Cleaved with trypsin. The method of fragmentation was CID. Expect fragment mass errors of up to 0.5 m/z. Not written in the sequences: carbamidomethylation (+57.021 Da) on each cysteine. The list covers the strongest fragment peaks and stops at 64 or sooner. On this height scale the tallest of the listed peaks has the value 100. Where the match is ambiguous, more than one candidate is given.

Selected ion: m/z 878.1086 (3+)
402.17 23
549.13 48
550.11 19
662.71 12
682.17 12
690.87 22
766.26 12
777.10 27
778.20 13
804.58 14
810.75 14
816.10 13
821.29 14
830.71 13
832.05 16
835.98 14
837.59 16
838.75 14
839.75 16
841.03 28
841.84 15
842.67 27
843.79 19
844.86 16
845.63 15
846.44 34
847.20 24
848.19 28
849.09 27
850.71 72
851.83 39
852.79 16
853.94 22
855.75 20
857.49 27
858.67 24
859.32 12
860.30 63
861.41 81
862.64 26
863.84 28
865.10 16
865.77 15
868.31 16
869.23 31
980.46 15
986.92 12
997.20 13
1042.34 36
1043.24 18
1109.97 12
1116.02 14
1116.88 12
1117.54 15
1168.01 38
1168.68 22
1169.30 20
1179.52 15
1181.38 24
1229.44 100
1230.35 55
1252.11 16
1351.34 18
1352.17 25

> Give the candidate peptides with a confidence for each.
* ALLPESAEGELAAVCSWADLFQVR (confident)

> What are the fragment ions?
- 1229.44: b23++
- 549.13: y4+
- 1168.01: y21++
- 1042.34: b20++
- 848.19: y7+
- 777.10: y6+
- 1181.38: b12+
- 402.17: y3+
- 690.87: y11++
- 550.11: y4+ iso1
- 868.31: b9+
- 1116.02: b21++
- 997.20: b10+
- 778.20: y6+ iso1
- 682.17: b7+

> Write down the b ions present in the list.
b7, b9, b10, b12, b20, b21 and b23.

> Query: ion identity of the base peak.
You are looking at b23++ at m/z 1229.44, which corresponds to the first 23 residues (ALLPESAEGELAAVCSWADLFQV), charge 2+.

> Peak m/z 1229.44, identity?
That's b23++ at m/z 1229.44, in other words the first 23 residues (ALLPESAEGELAAVCSWADLFQV), charge 2+.

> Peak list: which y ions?
y3, y4, y6, y7, y11 and y21.